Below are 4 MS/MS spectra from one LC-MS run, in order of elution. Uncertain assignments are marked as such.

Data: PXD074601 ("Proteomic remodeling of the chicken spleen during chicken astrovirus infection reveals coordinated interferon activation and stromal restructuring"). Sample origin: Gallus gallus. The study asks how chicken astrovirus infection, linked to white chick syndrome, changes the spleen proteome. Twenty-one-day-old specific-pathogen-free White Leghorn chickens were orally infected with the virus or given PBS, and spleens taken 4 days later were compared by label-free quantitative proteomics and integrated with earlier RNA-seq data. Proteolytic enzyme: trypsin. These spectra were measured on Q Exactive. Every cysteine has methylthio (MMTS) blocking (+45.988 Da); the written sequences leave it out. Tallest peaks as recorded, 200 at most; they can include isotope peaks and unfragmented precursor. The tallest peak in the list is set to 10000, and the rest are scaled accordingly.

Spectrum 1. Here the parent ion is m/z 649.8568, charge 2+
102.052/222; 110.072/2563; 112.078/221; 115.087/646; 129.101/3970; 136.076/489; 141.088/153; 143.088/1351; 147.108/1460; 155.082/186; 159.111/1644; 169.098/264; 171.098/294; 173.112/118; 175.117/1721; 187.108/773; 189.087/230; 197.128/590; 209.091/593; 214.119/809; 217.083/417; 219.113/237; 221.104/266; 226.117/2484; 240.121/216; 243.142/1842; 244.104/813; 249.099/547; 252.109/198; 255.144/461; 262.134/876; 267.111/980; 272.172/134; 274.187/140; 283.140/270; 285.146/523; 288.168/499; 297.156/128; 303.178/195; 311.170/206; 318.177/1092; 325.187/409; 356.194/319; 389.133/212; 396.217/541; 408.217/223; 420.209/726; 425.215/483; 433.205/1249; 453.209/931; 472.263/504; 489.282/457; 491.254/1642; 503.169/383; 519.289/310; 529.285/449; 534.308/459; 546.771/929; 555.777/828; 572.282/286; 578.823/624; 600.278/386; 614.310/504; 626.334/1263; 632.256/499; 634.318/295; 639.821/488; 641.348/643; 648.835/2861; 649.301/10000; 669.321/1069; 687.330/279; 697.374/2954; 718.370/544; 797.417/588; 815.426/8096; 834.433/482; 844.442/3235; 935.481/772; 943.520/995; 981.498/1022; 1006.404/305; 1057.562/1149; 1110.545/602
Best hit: AAVNKPGLQSADK - 0.95
Molecular formula: C55H95N17O19 | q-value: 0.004
Fragment ions:
815.426: y8
129.101: y1-H2O
1057.562: y10
943.520: y9
420.209: y4
115.087: a2
641.348: precursor-NH3^2+
578.823: y11^2+
797.417: y8-H2O
718.370: y7
472.263: y9^2+
529.285: y10^2+
356.194: b4
519.289: b11^2+
408.217: y8^2+
311.170: b7-NH3^2+

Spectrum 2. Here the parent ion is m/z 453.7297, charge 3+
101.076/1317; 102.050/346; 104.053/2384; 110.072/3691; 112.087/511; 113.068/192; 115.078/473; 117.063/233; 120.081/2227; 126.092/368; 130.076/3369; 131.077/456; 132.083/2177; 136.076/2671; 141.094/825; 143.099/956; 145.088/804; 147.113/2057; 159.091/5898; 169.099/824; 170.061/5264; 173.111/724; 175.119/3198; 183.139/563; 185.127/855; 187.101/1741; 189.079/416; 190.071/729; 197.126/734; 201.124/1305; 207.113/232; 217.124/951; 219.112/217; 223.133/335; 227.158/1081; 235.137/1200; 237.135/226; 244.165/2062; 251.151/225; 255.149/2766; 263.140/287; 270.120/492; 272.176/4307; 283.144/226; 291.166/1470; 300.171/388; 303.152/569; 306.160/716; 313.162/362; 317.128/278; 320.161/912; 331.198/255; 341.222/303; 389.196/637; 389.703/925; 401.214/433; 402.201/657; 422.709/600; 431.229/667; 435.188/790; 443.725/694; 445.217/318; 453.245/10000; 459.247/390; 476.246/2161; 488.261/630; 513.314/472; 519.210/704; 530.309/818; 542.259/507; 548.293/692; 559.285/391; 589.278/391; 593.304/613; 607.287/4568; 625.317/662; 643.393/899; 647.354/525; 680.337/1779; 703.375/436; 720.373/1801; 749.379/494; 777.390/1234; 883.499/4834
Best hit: unidentified

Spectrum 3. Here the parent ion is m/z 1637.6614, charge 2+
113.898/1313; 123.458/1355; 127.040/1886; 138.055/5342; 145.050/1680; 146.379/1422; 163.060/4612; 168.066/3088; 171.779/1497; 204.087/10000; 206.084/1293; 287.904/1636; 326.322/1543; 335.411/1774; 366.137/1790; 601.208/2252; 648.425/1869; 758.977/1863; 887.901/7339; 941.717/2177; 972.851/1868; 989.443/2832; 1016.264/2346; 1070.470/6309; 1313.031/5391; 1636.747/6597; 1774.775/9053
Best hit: unknown

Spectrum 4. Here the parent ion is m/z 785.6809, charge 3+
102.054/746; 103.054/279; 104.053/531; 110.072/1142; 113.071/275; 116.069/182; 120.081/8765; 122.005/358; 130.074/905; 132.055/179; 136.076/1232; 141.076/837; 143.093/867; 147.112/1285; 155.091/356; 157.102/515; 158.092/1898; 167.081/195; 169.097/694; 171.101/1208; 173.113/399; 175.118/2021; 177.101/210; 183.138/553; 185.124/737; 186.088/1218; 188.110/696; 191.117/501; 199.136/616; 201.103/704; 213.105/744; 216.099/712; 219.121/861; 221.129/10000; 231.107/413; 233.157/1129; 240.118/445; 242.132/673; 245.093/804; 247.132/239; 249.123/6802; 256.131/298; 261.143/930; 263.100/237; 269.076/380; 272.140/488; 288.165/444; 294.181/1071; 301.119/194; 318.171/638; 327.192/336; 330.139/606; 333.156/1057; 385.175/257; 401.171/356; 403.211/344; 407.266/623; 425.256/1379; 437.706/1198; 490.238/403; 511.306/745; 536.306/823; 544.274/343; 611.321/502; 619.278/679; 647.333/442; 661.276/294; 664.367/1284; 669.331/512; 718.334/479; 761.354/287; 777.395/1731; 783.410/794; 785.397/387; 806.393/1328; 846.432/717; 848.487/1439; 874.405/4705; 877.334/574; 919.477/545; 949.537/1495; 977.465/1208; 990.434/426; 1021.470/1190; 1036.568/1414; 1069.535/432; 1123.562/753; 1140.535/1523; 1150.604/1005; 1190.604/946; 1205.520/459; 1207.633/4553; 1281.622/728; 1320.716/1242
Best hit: AAEEAFVSDAEDVFPGTEWER - 0.65
Fragment ions:
120.081: F immonium
874.405: y7
175.118: y1
158.092: y1-NH3
437.706: y7^2+
1021.470: y8
102.054: E immonium
619.278: b6
718.334: b7
490.238: y3
401.171: b4
256.131: int(PGT)
Probable co-eluting peptide: NAFACFDEEASGFIHEDHLR, charge 3, m/z 785.34; its peaks: b2 186.088, b3 333.156, y5 669.331, y6 806.393, y7 919.477, y9 1123.562